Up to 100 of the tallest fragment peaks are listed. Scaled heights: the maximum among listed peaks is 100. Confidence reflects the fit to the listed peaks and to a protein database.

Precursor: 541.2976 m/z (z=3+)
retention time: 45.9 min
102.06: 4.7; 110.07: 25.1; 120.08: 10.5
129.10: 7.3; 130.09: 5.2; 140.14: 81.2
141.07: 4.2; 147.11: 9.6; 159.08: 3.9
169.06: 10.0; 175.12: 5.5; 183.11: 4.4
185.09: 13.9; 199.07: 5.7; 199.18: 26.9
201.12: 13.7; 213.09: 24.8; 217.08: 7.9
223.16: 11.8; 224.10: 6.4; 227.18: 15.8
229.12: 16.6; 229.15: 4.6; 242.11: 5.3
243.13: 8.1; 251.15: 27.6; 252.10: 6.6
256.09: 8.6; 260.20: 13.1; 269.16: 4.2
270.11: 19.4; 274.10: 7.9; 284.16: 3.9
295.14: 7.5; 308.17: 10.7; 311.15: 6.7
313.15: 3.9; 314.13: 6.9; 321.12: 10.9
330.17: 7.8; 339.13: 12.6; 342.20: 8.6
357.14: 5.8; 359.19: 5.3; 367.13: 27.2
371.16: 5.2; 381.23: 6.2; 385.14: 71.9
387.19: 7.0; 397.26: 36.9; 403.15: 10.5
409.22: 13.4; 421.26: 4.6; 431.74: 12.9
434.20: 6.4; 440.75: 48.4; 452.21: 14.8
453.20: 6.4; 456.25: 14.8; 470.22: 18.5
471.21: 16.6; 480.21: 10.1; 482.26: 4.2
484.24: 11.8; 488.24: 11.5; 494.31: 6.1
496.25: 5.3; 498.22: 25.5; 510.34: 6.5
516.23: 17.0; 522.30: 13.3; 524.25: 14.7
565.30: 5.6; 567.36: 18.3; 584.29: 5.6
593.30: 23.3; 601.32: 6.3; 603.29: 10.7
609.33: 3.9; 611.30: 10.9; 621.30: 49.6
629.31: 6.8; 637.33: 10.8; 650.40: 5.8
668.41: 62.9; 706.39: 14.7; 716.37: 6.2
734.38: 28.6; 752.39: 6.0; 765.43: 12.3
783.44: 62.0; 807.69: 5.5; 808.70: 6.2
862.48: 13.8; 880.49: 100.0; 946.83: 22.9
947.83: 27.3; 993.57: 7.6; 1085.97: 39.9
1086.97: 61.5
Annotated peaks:
880.49: y8
385.14: b4-H2O
668.41: y6
783.44: y7
621.30: internal PDTGLH
440.75: y8++
397.26: y3
498.22: b5-H2O
110.07: imm H
270.11: b3-H2O
567.36: y5
516.23: b5
862.48: y8-H2O
409.22: internal TGLH
260.20: y2
431.74: y8-H2O++
765.43: y7-H2O
484.24: internal PDTGL
488.24: a5
611.30: b6-H2O
308.17: internal GLH
403.15: b4
169.06: b2-H2O
147.11: y1
342.20: internal DLL
256.09: internal GTD-H2O
274.10: internal GTD
330.17: internal TDL
993.57: y9
129.10: y1-H2O
387.19: internal GTDL
314.13: internal PDT
629.31: b6
510.34: y4
601.32: a6
650.40: y6-H2O
371.16: internal PDTG
130.09: y1-NH3
102.06: a1
421.26: internal GLHL
159.08: a2
Plausible peptides:
1. EGTDLLLPDTGLHLK: secure, 99%
Modifications: none | Molecular formula: C72H120N18O24 | Mass error: -0.8 ppm | Cleavages seen: 11 of 14 | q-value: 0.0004 | Neutral mass: 1620.871 Da | Order taken from the database: E1-D4

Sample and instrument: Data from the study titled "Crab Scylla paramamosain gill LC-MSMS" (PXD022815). Organism(s): Scylla paramamosain. The peptides come from proteins digested with trypsin. The mass spectrometer used was Orbitrap Fusion Lumos, with HCD as the fragmentation method.